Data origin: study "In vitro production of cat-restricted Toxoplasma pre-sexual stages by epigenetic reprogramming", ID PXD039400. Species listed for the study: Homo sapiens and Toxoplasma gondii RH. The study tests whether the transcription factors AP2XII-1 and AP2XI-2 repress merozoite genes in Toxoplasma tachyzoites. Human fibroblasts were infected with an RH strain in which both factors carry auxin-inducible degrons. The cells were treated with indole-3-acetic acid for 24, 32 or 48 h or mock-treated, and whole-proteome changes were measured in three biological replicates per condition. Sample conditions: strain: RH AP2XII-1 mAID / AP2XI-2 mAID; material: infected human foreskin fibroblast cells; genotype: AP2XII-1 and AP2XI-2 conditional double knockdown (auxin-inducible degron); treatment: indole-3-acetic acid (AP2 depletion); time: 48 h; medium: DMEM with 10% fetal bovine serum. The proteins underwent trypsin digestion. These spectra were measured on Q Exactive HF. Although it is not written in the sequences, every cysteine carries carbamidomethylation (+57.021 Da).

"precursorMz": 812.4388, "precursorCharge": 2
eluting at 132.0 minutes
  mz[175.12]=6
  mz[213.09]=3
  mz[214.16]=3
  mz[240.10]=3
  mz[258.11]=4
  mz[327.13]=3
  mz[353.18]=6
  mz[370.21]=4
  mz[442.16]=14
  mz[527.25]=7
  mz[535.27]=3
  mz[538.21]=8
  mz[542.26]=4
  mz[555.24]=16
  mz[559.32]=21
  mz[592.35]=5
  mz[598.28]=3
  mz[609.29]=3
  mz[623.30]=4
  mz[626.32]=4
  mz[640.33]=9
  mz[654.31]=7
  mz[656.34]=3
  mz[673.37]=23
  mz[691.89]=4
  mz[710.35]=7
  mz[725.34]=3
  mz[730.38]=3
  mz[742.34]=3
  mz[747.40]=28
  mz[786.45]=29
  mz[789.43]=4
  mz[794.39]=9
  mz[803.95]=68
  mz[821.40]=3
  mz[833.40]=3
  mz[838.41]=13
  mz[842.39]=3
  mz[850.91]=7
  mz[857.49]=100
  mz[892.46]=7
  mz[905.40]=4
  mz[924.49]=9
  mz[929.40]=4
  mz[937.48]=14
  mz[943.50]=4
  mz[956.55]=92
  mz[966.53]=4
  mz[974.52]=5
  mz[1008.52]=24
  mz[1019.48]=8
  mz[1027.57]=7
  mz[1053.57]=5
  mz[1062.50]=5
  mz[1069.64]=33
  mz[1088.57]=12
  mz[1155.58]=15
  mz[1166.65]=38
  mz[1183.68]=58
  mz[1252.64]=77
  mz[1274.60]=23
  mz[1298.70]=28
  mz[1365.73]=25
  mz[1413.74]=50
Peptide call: LPDNDLVALNPSISR
Reliability: 95%
Modified residues: none
Elemental formula: C70H118N20O24
Calculated mass: 1622.8628 Da
Mass error: +0.2 ppm
Share of listed intensity explained: 48%
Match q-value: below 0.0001
Explained peaks:
y1: 175.12
y5: 559.32
y6: 673.37
y7: 786.45
y8: 857.49
y9: 956.55
y10: 1069.64
y12: 1298.70
y13: 1413.74
b5: 555.24
y6-NH3: 656.34
y11-H2O: 1166.65
b5-NH3: 538.21
b8-NH3: 821.40
a5: 527.25
int. PD: 213.09
int. PDN: 327.13
int. PDND: 442.16
int. PDNDLV: 654.31